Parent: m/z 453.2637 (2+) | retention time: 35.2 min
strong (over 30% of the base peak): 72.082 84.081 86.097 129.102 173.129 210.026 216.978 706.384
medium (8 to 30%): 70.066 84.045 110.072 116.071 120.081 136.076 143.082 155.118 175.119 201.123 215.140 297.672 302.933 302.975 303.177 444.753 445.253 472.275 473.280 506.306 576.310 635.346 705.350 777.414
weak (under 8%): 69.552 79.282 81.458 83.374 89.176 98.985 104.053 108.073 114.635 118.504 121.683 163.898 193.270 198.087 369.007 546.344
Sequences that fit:
1. KAAEAFLR, very strong
Mods: none
Monoisotopic mass: 904.5131 Da
Matched intensity: 34%
Backbone bonds with an ion: 5 of 7
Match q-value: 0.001
Protein: Ribosome biogenesis protein BMS1 homolog (BMS1, Q14692)
Residues: 674-681
Organism: Homo sapiens
Precursor neutral mass: 904.513 Da
Peak identities:
- 84.081: immonium K-NH3
- 86.097: immonium L/I
- 706.384: y6
- 175.119: y1
- 777.414: y7
- 120.081: immonium F
- 84.045: immonium E-H2O
- 506.306: y4
- 445.253: prec-NH3++ M+1
- 444.753: prec-NH3++
- 635.346: y5

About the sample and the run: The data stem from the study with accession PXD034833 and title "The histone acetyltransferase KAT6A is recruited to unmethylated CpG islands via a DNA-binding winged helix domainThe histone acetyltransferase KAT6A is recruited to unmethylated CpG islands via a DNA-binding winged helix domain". Biological source: Homo sapiens. Sample details: strain: HEK293; material: cells; extract: FLAG immunoprecipitation. Enzyme: trypsin. The spectra come from Q Exactive HF, and fragmentation was by HCD.